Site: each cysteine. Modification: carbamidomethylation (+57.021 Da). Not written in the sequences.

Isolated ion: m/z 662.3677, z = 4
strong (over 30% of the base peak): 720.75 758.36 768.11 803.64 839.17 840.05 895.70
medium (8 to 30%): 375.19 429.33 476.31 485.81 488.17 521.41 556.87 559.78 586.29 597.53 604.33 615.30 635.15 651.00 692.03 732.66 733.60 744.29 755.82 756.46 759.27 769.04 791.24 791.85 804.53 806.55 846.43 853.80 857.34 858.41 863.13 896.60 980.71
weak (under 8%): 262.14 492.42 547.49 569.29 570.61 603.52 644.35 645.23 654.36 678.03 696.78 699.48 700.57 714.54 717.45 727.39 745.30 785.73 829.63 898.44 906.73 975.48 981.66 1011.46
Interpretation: CDVIAQGIIAAAEELHLKVPIMVR
Confidence: 99%
Also possible: none found
Modifications: only the fixed ones
Calculated monoisotopic mass: 2645.4397 Da
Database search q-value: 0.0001
Peak identities: 375.19 -> b3, 488.17 -> b4, 559.78 -> y15³⁺, 603.52 -> y10²⁺, 615.30 -> y5, 635.15 -> y17³⁺, 714.54 -> y6, 720.75 -> y20³⁺, 732.66 -> y12²⁺, 744.29 -> b7, 745.30 -> b7 isotope, 758.36 -> y21³⁺, 768.11 -> y13²⁺, 791.24 -> y22³⁺, 803.64 -> y14²⁺, 839.17 -> y15²⁺, 846.43 -> b16²⁺, 857.34 -> b8, 858.41 -> b8 isotope, 895.70 -> y16²⁺, 980.71 -> y18²⁺

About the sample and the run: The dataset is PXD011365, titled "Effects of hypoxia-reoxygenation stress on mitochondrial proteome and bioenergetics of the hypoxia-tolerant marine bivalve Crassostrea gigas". Biological source: Magallana gigas. The digest was prepared with trypsin. Dissociation method: CID. Fragments were measured at unit resolution, so match them within 0.5 m/z.